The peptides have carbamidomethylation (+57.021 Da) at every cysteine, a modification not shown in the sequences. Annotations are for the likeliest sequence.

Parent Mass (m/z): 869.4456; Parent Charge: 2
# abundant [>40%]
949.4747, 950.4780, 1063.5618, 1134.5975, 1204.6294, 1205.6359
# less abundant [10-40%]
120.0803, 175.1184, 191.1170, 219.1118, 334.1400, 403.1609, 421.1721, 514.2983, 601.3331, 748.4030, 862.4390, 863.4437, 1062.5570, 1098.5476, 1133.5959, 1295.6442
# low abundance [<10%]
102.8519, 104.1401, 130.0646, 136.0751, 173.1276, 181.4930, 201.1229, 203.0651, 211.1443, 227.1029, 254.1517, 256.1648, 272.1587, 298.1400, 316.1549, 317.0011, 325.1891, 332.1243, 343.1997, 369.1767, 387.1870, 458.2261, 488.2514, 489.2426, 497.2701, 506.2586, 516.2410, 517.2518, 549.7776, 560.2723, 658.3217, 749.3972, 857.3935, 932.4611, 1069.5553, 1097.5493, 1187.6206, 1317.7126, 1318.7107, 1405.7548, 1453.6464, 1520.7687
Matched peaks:
175.1184 y1 +R
514.2983 y4 +PLE
601.3331 y5 +S
748.4030 y6 +F
862.4390 y7 +N
949.4747 y8 +S
1062.5570 y9 +L
1133.5959 y10 +A
1204.6294 y11 +A
1317.7126 y12 +I
219.1118 b2 +AF
334.1400 b3 +D
421.1721 b4 +S
497.2701 y4-NH3
1187.6206 y11-NH3
403.1609 b4-H2O
516.2410 b5-H2O
658.3217 b7-H2O
191.1170 a2
173.1276 int(SI-CO)
201.1229 int(SI)
203.0651 int(DS)
211.1443 int(PL)
254.1517 int(SIA-H2O)
256.1648 int(IAA)
272.1587 int(SIA)
343.1997 int(SIAA)
387.1870 int(DSIA)
120.0803 immonium F
863.4437 y7 M+1
950.4780 y8 M+1
Leading candidate: AFDSIAALSNFSPLER (confidence 0.99)
Chemical formula: C78H120N20O25 | Error: +1.9 ppm | Backbone bonds with an ion: 12 of 15 | Protein match: Glutathione S-transferase, N-terminal domain-containing protein (TGME49_249630, S8EVR1) | Organism: Toxoplasma gondii | Neutral mass: 1736.877 Da

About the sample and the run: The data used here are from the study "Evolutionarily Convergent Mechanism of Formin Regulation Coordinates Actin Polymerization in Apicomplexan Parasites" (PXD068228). Organism: Toxoplasma gondii ME49. Sample conditions: strain: ME49; extract: in-gel tryptic digest. Proteins were cut into peptides with trypsin. Spectrometer: Orbitrap Eclipse.